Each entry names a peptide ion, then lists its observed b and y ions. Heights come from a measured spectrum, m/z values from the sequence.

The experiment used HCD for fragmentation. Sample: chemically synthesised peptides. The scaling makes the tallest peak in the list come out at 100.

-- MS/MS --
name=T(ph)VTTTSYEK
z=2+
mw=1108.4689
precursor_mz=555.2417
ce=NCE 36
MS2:
147.11; 92 <y1> / 276.16; 38 <y2> / 281.09; 4 <b2> /
439.22; 32 <y3> / 526.25; 48 <y4> / 627.30; 100 <y5> /
728.35; 38 <y6> / 829.39; 54 <y7> / 928.46; 6 <y8>

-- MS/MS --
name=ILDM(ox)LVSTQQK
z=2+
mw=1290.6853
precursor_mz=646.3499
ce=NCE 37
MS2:
147.11; 14 <y1> / 227.18; 25 <b2> / 275.17; 22 <y2> /
342.20; 33 <b3> / 403.23; 12 <y3> / 475.75; 2 <y8²⁺> /
489.24; 22 <b4> / 504.28; 30 <y4> / 591.31; 100 <y5> /
602.32; 4 <b5> / 690.38; 67 <y6> / 701.39; 2 <b6> /
803.46; 36 <y7> / 950.50; 7 <y8> / 1065.52; 19 <y9> /
1178.61; 3 <y10>

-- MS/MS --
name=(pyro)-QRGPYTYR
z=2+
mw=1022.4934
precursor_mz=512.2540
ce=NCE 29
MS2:
175.12; 95 <y1> / 268.14; 87 <b2> / 301.65; 1 <y4²⁺> /
325.16; 23 <b3> / 338.18; 41 <y2> / 343.67; 12 <b6²⁺> /
350.18; 27 <y5²⁺> / 378.69; 23 <y6²⁺> / 439.23; 71 <y3> /
456.74; 3 <y7²⁺> / 585.28; 32 <b5> / 602.29; 22 <y4> /
686.33; 44 <b6> / 699.35; 33 <y5> / 756.37; 100 <y6> /
849.39; 39 <b7>

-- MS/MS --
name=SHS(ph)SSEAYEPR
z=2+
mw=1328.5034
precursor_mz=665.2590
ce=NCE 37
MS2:
175.12; 15 <y1> / 225.10; 100 <b2> / 272.17; 67 <y2> /
392.10; 3 <b3> / 401.21; 7 <y3> / 564.28; 11 <y4> /
621.74; 4 <y10²⁺> / 635.31; 26 <y5> / 764.36; 11 <y6> /
766.24; 3 <b7> / 851.39; 18 <y7> / 938.42; 57 <y8> /
1105.42; 8 <y9>

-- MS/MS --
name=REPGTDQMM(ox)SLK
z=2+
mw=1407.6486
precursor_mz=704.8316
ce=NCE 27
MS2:
147.11; 33 <y1> / 286.15; 67 <b2> / 656.30; 100 <b6> /
753.36; 33 <y6> / 1262.55; 33 <b11>

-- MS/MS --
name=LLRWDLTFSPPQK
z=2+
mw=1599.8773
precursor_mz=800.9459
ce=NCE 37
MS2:
147.11; 14 <y1> / 227.18; 6 <b2> / 275.17; 8 <y2> /
372.22; 50 <y3> / 383.28; 14 <b3> / 449.76; 6 <b7²⁺> /
469.28; 100 <y4> / 523.30; 2 <b8²⁺> / 556.31; 11 <y5> /
566.81; 2 <b9²⁺> / 615.34; 3 <b10²⁺> / 663.86; 2 <b11²⁺> /
684.38; 51 <b5> / 797.47; 21 <b6> / 804.43; 3 <y7> /
898.51; 29 <b7> / 1045.58; 24 <b8> / 1132.61; 61 <b9> /
1229.67; 2 <b10>

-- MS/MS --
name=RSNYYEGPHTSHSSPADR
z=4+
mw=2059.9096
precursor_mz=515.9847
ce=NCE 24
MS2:
175.12; 17 <y1> / 229.62; 42 <y4²⁺> / 273.14; 6 <y5²⁺> /
316.65; 3 <y6²⁺> / 342.66; 3 <b5²⁺> / 358.18; 8 <b3> /
361.18; 6 <y3> / 397.85; 6 <y11³⁺> / 407.18; 3 <b6²⁺> /
416.86; 42 <y12³⁺> / 458.24; 100 <y4> / 459.88; 3 <y13³⁺> /
477.21; 36 <b12³⁺> / 479.22; 6 <y9²⁺> / 506.22; 44 <b13³⁺> /
514.23; 6 <y14³⁺> / 521.25; 42 <b4> / 535.23; 47 <b14³⁺> /
545.27; 28 <y5> / 547.75; 6 <y10²⁺> / 552.75; 3 <b9²⁺> /
596.28; 19 <y11²⁺> / 603.27; 3 <b10²⁺> / 624.79; 28 <y12²⁺> /
629.61; 14 <b17³⁺> / 632.30; 22 <y6> / 646.79; 8 <b11²⁺> /
684.31; 14 <b5> / 689.31; 28 <y13²⁺> / 715.32; 22 <b12²⁺> /
758.83; 6 <b13²⁺> / 770.84; 3 <y14²⁺> / 802.35; 8 <b14²⁺> /
813.35; 25 <b6> / 870.37; 6 <b7>